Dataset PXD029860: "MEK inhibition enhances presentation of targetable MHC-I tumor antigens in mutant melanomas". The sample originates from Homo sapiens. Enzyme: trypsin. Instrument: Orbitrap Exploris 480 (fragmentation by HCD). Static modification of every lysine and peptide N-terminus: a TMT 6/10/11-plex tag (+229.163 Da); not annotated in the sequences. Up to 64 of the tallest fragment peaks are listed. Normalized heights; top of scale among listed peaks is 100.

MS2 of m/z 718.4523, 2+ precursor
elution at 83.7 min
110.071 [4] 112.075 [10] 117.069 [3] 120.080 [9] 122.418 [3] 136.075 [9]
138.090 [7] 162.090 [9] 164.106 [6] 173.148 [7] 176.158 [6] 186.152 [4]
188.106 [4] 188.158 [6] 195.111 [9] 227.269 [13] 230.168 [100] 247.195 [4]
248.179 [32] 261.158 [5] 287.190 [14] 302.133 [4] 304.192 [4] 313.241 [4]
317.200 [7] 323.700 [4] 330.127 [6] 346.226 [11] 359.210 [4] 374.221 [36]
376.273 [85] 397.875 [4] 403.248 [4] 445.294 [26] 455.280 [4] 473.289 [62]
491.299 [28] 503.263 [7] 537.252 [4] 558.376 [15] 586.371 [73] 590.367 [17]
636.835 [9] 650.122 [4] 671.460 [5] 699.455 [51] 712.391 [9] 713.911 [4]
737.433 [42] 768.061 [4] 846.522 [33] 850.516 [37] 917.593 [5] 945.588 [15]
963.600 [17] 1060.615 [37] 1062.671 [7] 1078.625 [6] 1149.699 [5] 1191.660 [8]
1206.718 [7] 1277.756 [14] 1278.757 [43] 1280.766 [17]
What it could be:
1. GSVIIFVDK (confidence 0.99)
Calculated mass: 1434.8852 Da
Mass error: +3.4 ppm
Backbone bonds with an ion: 8 of 8
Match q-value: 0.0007
Protein's organism: Homo sapiens
Neutral mass: 1434.890 Da
Order not fixed by the main ion series: none
Assigned peaks: [(230.168, "tag ion"), (376.273, "y_1"), (586.371, "b_4"), (473.289, "b_3"), (699.455, "b_5"), (737.433, "y_4"), (850.516, "y_5"), (1060.615, "b_8"), (374.221, "b_2"), (846.522, "b_6"), (491.299, "y_2"), (445.294, "a_3"), (963.600, "y_6"), (590.367, "y_3"), (945.588, "b_7"), (558.376, "a_4"), (287.190, "b_1"), (346.226, "a_2"), (120.080, "imm(F)"), (1062.671, "y_7"), (1149.699, "y_8"), (671.460, "a_5"), (261.158, "IF internal"), (917.593, "a_7"), (455.280, "b_3-H2O")]